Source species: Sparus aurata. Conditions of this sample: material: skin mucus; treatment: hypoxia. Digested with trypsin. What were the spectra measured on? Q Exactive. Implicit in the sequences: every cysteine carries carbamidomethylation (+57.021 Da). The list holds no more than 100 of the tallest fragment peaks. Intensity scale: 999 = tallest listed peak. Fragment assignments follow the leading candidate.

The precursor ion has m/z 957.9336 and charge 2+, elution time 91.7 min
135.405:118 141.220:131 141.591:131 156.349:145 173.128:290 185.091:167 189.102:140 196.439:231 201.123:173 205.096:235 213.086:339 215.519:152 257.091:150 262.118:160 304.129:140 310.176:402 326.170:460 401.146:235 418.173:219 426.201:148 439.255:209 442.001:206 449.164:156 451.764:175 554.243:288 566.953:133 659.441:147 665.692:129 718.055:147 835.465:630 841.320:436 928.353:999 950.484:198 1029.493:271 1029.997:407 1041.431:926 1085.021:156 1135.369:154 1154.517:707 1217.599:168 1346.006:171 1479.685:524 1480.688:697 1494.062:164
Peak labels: 310.176: y2 +YK, 554.243: y4 +ED, 841.320: y7 +GDD, 928.353: y8 +S, 1041.431: y9 +L, 1154.517: y10 +I, 1479.685: y13 +PDI, 205.096: b2 +FG, 262.118: b3 +G, 418.173: b5-H2O, 326.170: PDI internal, 439.255: PDII internal, 1480.688: y13 13C
Match: FGGSSPDIILSGDDEDYK, probability 99%
Elemental formula: C83H123N19O33 | Intensity explained: 51% | Cleavages seen: 9 of 17 | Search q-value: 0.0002 | Protein match: AHNAK nucleoprotein (AHNAK, A0A671VWS5) | Protein positions: 51-68 | Taxon: Sparus aurata | Observed mass: 1913.853 Da | Order not shown by the fragments: F1-G2, P6-I8, G12-D14, E15-D16, Y17-K18